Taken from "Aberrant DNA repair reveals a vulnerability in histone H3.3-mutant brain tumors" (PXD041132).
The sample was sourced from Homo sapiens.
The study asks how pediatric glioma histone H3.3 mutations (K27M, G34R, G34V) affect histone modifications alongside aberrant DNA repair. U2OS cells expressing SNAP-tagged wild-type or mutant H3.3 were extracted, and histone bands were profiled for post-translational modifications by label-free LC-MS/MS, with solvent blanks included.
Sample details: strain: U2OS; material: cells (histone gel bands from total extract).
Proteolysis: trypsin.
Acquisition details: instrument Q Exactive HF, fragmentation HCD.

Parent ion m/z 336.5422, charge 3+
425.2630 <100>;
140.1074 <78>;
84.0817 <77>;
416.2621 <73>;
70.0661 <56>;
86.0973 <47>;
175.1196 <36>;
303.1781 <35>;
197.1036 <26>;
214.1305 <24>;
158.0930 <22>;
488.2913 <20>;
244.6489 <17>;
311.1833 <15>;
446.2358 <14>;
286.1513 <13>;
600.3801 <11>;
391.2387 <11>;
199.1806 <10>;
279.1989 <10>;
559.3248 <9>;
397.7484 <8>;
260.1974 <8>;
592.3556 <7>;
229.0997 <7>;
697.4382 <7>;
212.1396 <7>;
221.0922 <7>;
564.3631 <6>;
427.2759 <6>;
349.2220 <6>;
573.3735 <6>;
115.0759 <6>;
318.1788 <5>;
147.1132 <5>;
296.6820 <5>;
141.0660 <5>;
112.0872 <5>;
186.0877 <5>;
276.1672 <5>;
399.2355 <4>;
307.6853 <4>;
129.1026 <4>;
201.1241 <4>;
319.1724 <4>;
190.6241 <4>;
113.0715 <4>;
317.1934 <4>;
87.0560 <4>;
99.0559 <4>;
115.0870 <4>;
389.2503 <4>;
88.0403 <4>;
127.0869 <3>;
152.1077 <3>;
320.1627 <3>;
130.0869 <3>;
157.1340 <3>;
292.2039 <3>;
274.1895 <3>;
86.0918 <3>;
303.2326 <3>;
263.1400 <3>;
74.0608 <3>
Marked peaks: 175.1196 = y1 | 303.1781 = y2 | 416.2621 = y3 | 600.3801 = y4 | 697.4382 = y5 | 349.2220 = y5²⁺ | 397.7484 = y6²⁺ | 214.1305 = b2 | 311.1833 = b3 | 592.3556 = b5 | 296.6820 = b5²⁺ | 158.0930 = y1-NH3 | 286.1513 = y2-NH3 | 399.2355 = y3-NH3 | 197.1036 = b2-NH3 | 99.0559 = b2-NH3²⁺ | 564.3631 = a5 | 70.0661 = Imm-P | 86.0973 = Imm-L/I | 112.0872 = Imm-R-NH3
First choice: GRPPK(+56.03)LQR
ID confidence: 0.90
Modified residues: propionylation on K5
Precursor mass error: +1.2 ppm
Share of listed intensity explained: 46%
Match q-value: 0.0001
Observed mass: 1006.605 Da